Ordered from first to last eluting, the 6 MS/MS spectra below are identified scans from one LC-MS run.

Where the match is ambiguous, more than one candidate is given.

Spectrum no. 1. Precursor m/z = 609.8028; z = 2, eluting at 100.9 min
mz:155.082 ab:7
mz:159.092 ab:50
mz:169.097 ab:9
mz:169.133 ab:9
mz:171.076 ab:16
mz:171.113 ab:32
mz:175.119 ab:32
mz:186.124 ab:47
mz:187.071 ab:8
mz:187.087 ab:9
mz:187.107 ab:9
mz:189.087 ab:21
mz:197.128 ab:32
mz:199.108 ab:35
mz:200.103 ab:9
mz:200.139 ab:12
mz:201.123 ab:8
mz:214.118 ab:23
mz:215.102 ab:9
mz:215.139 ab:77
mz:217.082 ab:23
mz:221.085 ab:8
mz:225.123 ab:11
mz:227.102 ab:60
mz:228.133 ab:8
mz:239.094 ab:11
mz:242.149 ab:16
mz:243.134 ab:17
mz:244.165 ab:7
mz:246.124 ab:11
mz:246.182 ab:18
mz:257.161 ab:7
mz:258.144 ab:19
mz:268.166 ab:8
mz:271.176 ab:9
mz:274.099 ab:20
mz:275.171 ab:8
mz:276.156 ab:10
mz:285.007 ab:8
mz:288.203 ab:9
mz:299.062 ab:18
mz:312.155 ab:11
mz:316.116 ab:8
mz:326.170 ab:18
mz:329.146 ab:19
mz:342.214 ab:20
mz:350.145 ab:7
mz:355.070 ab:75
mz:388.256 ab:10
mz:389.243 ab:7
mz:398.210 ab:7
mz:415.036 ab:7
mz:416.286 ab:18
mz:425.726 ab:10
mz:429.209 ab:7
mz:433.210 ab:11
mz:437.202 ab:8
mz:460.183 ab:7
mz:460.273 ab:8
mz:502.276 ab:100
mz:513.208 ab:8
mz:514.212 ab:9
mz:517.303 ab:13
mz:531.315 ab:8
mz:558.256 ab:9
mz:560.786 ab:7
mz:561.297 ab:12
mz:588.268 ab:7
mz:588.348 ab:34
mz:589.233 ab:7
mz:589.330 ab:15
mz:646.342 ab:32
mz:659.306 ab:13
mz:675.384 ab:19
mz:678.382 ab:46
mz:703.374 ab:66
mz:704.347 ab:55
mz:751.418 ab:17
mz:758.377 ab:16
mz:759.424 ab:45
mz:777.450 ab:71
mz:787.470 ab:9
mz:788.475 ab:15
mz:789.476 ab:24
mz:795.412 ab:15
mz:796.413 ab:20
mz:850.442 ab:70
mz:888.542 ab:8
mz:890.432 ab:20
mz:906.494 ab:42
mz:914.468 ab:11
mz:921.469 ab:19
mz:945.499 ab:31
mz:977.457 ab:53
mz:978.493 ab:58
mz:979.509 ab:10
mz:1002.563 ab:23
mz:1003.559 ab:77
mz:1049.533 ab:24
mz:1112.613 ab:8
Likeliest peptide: SGEWLEEIQK
P(correct): 0.90
Alternative assignments: none
Monoisotopic mass: 1217.5928 Da
Precursor mass error: -1.5 ppm
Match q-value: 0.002
Peak annotations: 159.092 [imm. W], 257.161 [y2-H2O], 258.144 [y2-NH3], 274.099 [b3], 275.171 [y2], 388.256 [y3], 460.183 [b4], 517.303 [y4], 646.342 [y5], 759.424 [y6], 945.499 [y7]

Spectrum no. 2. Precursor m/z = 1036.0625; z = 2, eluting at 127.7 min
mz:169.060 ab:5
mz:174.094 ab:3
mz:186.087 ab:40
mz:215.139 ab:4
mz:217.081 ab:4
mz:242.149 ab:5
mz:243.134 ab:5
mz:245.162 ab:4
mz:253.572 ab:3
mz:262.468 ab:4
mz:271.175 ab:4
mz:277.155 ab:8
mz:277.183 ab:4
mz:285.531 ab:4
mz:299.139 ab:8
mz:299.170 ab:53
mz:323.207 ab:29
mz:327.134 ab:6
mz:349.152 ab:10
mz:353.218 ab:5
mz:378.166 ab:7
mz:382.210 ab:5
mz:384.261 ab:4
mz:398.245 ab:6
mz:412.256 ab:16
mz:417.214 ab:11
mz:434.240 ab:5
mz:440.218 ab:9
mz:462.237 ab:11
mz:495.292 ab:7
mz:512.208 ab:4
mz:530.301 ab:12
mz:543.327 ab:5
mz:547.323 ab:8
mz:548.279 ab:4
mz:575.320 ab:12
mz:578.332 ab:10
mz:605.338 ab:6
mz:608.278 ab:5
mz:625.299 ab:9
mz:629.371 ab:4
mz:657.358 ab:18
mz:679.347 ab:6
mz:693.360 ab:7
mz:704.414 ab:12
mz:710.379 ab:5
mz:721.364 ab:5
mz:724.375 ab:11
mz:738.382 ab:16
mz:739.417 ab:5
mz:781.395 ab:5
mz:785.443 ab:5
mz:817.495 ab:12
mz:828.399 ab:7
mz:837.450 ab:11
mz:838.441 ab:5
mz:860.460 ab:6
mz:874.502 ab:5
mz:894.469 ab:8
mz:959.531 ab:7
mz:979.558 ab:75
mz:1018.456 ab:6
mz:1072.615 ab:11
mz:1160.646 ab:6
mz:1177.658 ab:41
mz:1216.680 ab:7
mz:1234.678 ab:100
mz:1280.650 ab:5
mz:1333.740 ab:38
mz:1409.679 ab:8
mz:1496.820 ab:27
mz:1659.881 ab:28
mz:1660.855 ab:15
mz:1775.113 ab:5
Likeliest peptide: GQIIYYVGPTPPKPGQVIGS
P(correct): 0.99
Alternative assignments: none
Monoisotopic mass: 2070.1150 Da
Precursor mass error: -2.2 ppm
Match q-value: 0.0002
Peak annotations: 169.060 [b2-NH3], 186.087 [b2], 242.149 [int QI], 271.175 [a3], 277.155 [int IY], 299.139 [int YY-CO], 299.170 [b3], 323.207 [int PPK], 327.134 [int YY], 382.210 [int PGQV], 384.261 [a4], 412.256 [b4], 417.214 [int YVGP], 440.218 [int IYY], 495.292 [int PGQVI], 547.323 [a5], 575.320 [b5], 605.338 [int PPKPGQ], 657.358 [y7], 721.364 [b6-NH3], 738.382 [b6], 785.443 [y8], 837.450 [b7], 894.469 [b8], 979.558 [y10], 1177.658 [y12], 1216.680 [y13-H2O], 1234.678 [y13], 1333.740 [y14], 1496.820 [y15], 1659.881 [y16]

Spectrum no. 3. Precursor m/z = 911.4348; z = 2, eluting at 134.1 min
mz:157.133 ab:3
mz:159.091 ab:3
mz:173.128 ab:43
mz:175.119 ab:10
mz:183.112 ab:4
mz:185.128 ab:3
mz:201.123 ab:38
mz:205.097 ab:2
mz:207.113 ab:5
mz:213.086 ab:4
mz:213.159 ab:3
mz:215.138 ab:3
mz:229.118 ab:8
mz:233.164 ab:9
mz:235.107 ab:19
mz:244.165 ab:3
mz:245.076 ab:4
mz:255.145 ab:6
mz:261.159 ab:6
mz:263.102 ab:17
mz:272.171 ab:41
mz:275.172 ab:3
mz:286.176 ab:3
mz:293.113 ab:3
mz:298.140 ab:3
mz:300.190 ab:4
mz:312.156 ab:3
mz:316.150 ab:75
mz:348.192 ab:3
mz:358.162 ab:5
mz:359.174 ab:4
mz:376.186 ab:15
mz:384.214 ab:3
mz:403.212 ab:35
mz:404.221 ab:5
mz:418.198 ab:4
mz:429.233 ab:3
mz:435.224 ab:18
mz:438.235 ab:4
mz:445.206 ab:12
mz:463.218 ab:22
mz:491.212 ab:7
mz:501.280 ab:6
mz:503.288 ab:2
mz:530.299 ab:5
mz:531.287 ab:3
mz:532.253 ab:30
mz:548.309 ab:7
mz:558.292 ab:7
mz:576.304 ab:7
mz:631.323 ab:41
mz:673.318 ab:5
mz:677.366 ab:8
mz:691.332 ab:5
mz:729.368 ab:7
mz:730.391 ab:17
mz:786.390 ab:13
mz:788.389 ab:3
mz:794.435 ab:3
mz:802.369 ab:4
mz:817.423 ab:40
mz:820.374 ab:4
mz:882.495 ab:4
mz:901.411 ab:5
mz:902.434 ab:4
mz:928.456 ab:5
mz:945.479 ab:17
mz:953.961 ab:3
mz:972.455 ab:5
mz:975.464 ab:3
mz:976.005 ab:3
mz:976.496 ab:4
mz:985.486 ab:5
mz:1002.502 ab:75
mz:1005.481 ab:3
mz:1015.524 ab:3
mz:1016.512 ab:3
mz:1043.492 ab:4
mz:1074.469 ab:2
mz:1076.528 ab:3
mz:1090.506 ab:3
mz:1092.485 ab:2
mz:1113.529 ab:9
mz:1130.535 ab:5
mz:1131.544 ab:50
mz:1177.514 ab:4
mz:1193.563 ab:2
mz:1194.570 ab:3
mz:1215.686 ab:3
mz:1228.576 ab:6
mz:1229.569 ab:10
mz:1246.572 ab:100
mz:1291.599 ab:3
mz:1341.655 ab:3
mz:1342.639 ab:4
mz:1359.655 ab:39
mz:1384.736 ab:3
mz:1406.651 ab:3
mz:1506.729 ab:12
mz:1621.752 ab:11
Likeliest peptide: SLDFLDEGQSVVEMPR
P(correct): 0.99
Alternative assignments: none
Monoisotopic mass: 1820.8615 Da
Precursor mass error: -3.5 ppm
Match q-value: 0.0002
Peak annotations: 173.128 [a2], 175.119 [y1], 183.112 [b2-H2O], 201.123 [b2], 229.118 [int LD], 233.164 [int FL-CO], 235.107 [int DF-CO], 245.076 [int DE], 255.145 [y2-NH3], 261.159 [int FL], 263.102 [int DF], 272.171 [y2], 286.176 [int SVV], 298.140 [b3-H2O], 316.150 [b3], 358.162 [int LDE], 376.186 [int LDF], 403.212 [y3], 435.224 [a4], 445.206 [b4-H2O], 463.218 [b4], 491.212 [int DFLD], 532.253 [y4], 548.309 [a5], 558.292 [b5-H2O], 576.304 [b5], 631.323 [y5], 673.318 [b6-H2O], 691.332 [b6], 730.391 [y6], 802.369 [b7-H2O], 817.423 [y7], 820.374 [b7], 902.434 [p-H2O^2], 928.456 [y8-NH3], 945.479 [y8], 1002.502 [y9], 1074.469 [b10-H2O], 1092.485 [b10], 1113.529 [y10-H2O], 1131.544 [y10], 1246.572 [y11], 1341.655 [y12-H2O], 1342.639 [y12-NH3], 1359.655 [y12], 1506.729 [y13], 1621.752 [y14]

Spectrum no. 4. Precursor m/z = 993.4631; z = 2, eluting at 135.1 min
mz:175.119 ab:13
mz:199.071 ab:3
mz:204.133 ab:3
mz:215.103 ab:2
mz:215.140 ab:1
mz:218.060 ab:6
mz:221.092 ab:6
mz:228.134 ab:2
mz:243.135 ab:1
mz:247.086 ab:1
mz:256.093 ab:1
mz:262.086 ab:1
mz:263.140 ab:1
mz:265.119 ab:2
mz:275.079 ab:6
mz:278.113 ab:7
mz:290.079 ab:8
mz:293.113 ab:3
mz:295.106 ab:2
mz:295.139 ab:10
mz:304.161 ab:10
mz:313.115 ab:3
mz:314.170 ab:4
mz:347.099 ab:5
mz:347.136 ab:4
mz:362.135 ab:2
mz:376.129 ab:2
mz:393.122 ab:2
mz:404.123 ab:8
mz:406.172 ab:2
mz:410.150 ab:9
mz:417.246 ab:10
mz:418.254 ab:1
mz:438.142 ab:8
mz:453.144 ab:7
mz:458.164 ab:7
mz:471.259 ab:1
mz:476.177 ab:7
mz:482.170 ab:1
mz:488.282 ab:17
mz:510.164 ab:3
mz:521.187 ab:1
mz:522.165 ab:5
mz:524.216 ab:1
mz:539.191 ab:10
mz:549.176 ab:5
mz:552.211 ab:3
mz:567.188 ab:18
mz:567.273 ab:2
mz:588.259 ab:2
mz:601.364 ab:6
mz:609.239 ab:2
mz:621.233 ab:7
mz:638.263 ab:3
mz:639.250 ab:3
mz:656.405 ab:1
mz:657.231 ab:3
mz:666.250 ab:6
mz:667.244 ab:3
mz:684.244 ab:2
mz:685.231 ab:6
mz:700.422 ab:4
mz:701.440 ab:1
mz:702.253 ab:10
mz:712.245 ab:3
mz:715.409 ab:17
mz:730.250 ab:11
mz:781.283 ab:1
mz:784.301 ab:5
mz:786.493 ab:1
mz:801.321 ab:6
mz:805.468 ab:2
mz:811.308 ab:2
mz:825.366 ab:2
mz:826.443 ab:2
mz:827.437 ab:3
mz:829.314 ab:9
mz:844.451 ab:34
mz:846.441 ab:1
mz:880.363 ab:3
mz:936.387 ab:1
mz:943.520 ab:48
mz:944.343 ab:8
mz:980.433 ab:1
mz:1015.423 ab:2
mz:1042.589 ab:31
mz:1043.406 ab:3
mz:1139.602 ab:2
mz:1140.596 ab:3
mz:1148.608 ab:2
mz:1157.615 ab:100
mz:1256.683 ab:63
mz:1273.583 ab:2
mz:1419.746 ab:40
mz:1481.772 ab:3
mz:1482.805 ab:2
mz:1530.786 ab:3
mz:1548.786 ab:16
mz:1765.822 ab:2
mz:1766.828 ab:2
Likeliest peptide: YGGC(+57.02)EYVDVVENLAIER
P(correct): 0.99
Alternative assignments: none
Monoisotopic mass: 1984.9200 Da
Precursor mass error: -4.2 ppm
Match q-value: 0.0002
Peak annotations: 175.119 [y1], 215.103 [int VD], 215.140 [int IE-CO], 218.060 [int GC(+57.02)], 221.092 [b2], 228.134 [int NL], 243.135 [int IE], 262.086 [int C(+57.02)E-CO], 263.140 [int YV], 265.119 [int EY-CO], 275.079 [int GGC(+57.02)], 278.113 [b3], 290.079 [int C(+57.02)E], 293.113 [int EY], 304.161 [y2], 314.170 [int VDV], 347.099 [int GC(+57.02)E], 404.123 [int GGC(+57.02)E], 410.150 [a4], 417.246 [y3], 438.142 [b4], 453.144 [int C(+57.02)EY], 471.259 [y4-NH3], 488.282 [y4], 510.164 [int GC(+57.02)EY], 539.191 [a5], 549.176 [b5-H2O], 552.211 [int C(+57.02)EYV], 567.188 [b5], 601.364 [y5], 702.253 [a6], 712.245 [b6-H2O], 715.409 [y6], 730.250 [b6], 801.321 [a7], 811.308 [b7-H2O], 826.443 [y7-H2O], 829.314 [b7], 844.451 [y7], 943.520 [y8], 944.343 [b8], 1015.423 [a9], 1042.589 [y9], 1043.406 [b9], 1139.602 [y10-H2O], 1140.596 [y10-NH3], 1157.615 [y10], 1256.683 [y11], 1419.746 [y12], 1530.786 [y13-H2O], 1548.786 [y13]

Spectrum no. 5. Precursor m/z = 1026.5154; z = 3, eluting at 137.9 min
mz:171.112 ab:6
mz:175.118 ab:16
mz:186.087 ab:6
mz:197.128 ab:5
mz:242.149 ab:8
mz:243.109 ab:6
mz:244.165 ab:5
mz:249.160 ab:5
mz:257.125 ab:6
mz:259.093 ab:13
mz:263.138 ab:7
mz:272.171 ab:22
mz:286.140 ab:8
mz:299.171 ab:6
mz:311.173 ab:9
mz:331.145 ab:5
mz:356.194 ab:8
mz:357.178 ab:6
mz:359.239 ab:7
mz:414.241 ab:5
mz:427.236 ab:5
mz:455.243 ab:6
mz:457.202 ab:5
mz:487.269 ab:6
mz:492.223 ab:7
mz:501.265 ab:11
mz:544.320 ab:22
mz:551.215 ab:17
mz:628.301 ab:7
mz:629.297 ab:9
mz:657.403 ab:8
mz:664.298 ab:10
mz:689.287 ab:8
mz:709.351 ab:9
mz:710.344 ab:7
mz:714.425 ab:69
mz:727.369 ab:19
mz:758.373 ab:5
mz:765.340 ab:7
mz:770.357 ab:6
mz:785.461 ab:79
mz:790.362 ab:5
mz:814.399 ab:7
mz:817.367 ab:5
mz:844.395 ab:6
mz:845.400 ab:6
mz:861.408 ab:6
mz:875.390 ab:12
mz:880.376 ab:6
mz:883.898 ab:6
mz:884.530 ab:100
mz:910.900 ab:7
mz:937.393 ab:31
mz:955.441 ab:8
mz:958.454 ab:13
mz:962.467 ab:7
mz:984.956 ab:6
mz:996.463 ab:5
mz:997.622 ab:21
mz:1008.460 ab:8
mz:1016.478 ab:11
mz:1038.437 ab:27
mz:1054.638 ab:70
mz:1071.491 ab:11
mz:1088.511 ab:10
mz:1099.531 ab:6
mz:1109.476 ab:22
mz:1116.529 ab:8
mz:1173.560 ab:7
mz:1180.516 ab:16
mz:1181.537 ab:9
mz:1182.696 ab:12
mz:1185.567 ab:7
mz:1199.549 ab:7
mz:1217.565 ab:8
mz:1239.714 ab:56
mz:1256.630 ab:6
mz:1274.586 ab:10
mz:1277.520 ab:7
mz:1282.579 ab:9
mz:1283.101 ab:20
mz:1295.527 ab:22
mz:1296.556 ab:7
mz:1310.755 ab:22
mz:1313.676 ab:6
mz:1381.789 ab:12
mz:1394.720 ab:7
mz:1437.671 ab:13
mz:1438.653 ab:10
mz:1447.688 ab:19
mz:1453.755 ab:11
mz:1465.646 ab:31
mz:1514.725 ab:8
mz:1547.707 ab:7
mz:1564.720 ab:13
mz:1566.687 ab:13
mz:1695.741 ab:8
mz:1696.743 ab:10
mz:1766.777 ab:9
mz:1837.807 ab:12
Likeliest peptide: GLFHAGNFNGTTGYEEAAGQGIVAGINAALR isolated at M+1
P(correct): 0.99
Alternative assignments: none
Monoisotopic mass: 3075.5162 Da
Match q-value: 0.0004
Peak annotations: 171.112 [b2], 175.118 [y1], 186.087 [int GQ], 242.149 [int AGI], 243.109 [int AGN], 257.125 [int AGQ], 259.093 [int EE], 299.171 [int QGI], 356.194 [int GQGI], 359.239 [y3], 455.243 [b4], 544.320 [y5], 657.403 [y6], 714.425 [y7], 785.461 [y8], 875.390 [b17-NH3^2], 883.898 [b17^2], 884.530 [y9], 910.900 [b18-NH3^2], 958.454 [b9], 997.622 [y10], 1054.638 [y11], 1116.529 [b11], 1173.560 [b24-NH3^2], 1182.696 [y12], 1199.549 [b12-H2O], 1217.565 [b12], 1239.714 [y13], 1274.586 [b13], 1310.755 [y14], 1381.789 [y15], 1437.671 [b14], 1566.687 [b15], 1695.741 [b16], 1696.743 [b16 iso1], 1766.777 [b17], 1837.807 [b18]

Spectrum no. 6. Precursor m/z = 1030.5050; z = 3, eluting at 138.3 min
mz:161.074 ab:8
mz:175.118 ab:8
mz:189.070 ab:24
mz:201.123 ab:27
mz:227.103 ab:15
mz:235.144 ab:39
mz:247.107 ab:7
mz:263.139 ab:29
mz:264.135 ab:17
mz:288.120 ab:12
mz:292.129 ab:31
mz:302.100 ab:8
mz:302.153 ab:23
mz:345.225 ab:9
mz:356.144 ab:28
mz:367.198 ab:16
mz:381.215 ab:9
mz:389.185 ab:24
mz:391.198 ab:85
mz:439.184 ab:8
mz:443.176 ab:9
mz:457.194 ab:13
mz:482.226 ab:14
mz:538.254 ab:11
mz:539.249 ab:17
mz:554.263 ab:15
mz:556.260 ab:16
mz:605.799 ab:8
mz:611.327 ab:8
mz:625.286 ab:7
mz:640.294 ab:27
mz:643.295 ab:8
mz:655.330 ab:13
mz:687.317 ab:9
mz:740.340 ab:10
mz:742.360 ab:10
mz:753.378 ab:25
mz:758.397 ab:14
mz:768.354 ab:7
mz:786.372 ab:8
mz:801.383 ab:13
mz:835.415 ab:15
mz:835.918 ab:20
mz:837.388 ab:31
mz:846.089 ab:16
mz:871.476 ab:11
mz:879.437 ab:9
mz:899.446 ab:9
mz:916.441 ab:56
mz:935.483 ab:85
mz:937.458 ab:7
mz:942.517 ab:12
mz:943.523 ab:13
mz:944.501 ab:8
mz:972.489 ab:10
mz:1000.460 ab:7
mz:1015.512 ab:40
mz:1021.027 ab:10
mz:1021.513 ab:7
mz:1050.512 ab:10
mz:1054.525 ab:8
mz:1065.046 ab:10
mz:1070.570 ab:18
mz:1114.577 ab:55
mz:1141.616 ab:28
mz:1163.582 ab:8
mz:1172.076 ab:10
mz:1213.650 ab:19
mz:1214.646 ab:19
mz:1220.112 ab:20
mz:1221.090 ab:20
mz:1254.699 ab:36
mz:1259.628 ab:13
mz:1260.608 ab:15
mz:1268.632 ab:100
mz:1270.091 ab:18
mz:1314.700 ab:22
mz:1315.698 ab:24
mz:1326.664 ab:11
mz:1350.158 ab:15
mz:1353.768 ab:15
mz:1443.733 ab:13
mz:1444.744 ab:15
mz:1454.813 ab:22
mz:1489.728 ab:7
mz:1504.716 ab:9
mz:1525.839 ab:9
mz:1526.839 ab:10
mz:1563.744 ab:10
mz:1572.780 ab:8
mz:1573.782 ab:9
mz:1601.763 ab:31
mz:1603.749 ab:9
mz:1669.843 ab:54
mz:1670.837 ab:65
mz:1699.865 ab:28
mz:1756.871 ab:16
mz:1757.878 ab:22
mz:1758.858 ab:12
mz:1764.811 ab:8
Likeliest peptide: VYQYPPGTEFAHPLYYLDPENTLSFK
P(correct): 0.90
Alternative assignments: none
Monoisotopic mass: 3088.4858 Da
Precursor mass error: +2.4 ppm
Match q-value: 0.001
Peak annotations: 235.144 [a2], 263.139 [b2], 288.120 [int GTE], 381.215 [y3], 389.185 [int QYP], 391.198 [b3], 482.226 [int PPGTE], 554.263 [b4], 687.317 [b12-NH3^2], 935.483 [y8], 1050.512 [y9], 1220.112 [y21^2], 1259.628 [y22-H2O^2], 1268.632 [y22^2], 1326.664 [y11], 1350.158 [y23^2], 1489.728 [y12], 1699.865 [y14]

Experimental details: The biological material was derived from Aquifex aeolicus. The sample: strain: VF5; material: cells; medium: SME mineral medium with thiosulfate under H2/CO2; time: late exponential phase; extract: total protein extract (5% SDS), S-Trap digestion. Digestion enzyme: trypsin. Instrument: Q Exactive; fragmentation: HCD.